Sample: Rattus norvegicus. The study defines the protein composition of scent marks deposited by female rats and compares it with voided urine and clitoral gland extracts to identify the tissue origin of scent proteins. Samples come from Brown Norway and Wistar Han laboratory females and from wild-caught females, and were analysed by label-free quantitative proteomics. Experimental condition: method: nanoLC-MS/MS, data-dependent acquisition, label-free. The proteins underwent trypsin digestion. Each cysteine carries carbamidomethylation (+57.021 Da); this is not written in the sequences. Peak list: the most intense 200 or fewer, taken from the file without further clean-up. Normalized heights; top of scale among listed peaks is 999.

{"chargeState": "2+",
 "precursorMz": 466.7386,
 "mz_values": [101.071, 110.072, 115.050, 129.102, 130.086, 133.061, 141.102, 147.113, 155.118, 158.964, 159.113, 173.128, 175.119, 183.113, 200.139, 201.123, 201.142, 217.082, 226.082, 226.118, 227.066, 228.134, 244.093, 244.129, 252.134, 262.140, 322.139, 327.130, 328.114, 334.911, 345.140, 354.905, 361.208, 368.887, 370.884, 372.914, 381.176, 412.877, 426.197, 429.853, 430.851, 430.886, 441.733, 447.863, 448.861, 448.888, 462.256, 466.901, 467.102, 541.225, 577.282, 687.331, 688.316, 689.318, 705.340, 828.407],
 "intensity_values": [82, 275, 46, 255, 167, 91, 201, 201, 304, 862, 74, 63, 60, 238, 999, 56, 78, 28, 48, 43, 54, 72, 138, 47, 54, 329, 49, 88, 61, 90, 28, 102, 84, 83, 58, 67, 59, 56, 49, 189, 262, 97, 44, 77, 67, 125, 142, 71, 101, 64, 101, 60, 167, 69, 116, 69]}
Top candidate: NIQDTVDK (confident)
Mods: none; Formula: C38H65N11O16; Calculated monoisotopic mass: 931.4611 Da; Error: +1.7 ppm; Share of listed intensity explained: 41%; Order taken from the database: N1-I2
Explained peaks:
  101.071 Imm-Q
  129.102 y1-H2O
  130.086 y1-NH3
  147.113 y1
  200.139 a2
  201.142 a2 13C
  228.134 b2
  244.129 y2-H2O
  262.140 y2
  327.130 int. QDT-H2O
  345.140 int. QDT
  361.208 y3
  462.256 y4
  577.282 y5
  687.331 y6-H2O
  688.316 y6-NH3
  689.318 y6-NH3 13C
  705.340 y6